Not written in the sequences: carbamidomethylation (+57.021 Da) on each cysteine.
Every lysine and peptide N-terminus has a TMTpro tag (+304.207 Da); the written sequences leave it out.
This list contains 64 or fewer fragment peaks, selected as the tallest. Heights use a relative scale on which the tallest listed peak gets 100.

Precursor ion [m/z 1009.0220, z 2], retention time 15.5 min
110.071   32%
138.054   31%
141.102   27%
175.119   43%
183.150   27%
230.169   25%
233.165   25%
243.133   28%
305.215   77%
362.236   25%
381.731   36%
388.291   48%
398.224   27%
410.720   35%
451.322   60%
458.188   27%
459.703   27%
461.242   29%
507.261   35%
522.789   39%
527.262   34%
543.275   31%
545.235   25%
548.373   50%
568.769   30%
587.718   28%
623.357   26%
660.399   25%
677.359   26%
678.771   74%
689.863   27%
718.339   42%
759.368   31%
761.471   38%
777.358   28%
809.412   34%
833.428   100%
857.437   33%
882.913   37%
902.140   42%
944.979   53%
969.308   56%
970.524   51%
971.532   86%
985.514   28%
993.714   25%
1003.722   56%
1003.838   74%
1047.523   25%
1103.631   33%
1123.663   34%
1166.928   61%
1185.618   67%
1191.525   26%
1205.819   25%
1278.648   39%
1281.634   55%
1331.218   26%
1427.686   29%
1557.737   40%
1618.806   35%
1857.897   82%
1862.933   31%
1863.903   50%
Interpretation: GVEQDVDMVFASFIR (70%)
Precursor neutral mass: 2016.029 Da
Peak labels: y1+ at 175.119, tag ion at 305.215, b1+ at 362.236, y9++ at 543.275, b5+ at 833.428, y8+ at 970.524, b7+ at 1047.523, y11-H2O+ at 1281.634, y12+ at 1427.686

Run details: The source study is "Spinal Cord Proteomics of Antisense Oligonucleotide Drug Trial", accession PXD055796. The sample was prepared from Homo sapiens. Recorded for this sample: run type: fraction series; material: spinal cord tissue; extract: high-pH reversed-phase peptide fraction; fraction: 86. Proteins were subjected to digestion with trypsin. Acquisition details: instrument Orbitrap Astral, fragmentation HCD.